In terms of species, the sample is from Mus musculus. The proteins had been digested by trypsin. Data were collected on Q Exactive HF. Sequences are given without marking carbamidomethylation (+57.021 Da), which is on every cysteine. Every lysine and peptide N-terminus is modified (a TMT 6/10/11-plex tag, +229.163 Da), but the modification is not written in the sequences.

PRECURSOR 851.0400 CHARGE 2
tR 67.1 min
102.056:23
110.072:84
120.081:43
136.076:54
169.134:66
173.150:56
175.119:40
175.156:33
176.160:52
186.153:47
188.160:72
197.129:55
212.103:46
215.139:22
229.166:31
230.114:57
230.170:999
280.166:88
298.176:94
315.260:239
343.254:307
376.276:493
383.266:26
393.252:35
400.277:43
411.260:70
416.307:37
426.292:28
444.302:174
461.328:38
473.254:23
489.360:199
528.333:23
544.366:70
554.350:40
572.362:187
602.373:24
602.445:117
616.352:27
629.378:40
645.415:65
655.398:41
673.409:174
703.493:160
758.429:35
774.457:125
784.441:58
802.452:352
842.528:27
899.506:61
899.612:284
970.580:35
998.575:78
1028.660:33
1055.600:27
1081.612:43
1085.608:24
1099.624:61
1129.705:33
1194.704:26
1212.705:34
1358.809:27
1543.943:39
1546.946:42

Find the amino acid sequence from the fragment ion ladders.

The neutral mass of the precursor (m/z 851.0400, 2+) is 1700.065 Da.

y ions in order from the C-terminus, measured from water plus a proton (19.018):
y1 376.276: +357.258 = K(+229.16)
y2 489.360: +113.084 = L/I
y3 602.445: +113.085 = L/I
y4 703.493: +101.048 = T
y6 899.612: +196.119 = a gap (could be P + V, in either order)
y7 1028.660: +129.048 = E
y8 1129.705: +101.045 = T
y10 1358.809: +229.104 = a gap (could be Q + T, in either order)
From the final y ion to the whole peptide (MH+): 342.26 = L/I with the terminal +229.16

b fragments, read from the N-terminus, starting with one proton (1.007):
b1 343.254: +342.247 = L/I with the terminal +229.16
b2 444.302: +101.048 = T
b3 572.362: +128.060 = Q
b4 673.409: +101.047 = T
b5 802.452: +129.043 = E
b6 899.506: +97.054 = P
b7 998.575: +99.069 = V
b8 1099.624: +101.049 = T
b9 1212.705: +113.081 = L/I
Last b ion to MH+ minus water: 470.36 = a gap (could be K(+229.16) + L/I, in either order)

The peptide that matches is LTQTEPVTLIK, with a calculated mass of 1700.049 Da. Caveat: nothing in these steps tells L from I.

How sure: 90%
Fragment ions: y1 = 376.28, y2 = 489.36, y3 = 602.45, y4 = 703.49, y6 = 899.61, y7 = 1028.66, y8 = 1129.71, y10 = 1358.81, b1 = 343.25, b2 = 444.30, b3 = 572.36, b4 = 673.41, b5 = 802.45, b6 = 899.51, b7 = 998.58, b8 = 1099.62, b9 = 1212.71, b2-H2O = 426.29, b3-H2O = 554.35, b4-H2O = 655.40, b5-H2O = 784.44, b8-H2O = 1081.61, b9-H2O = 1194.70, a1 = 315.26, a2 = 416.31, a3 = 544.37, a4 = 645.42, a5 = 774.46, a7 = 970.58, PV-CO internal = 169.13, PV internal = 197.13, TQ-H2O internal = 212.10, TL internal = 215.14, TQ internal = 230.11, PVT-H2O internal = 280.17, PVT internal = 298.18, PVTL internal = 411.26, immonium E = 102.06, tag ion = 230.17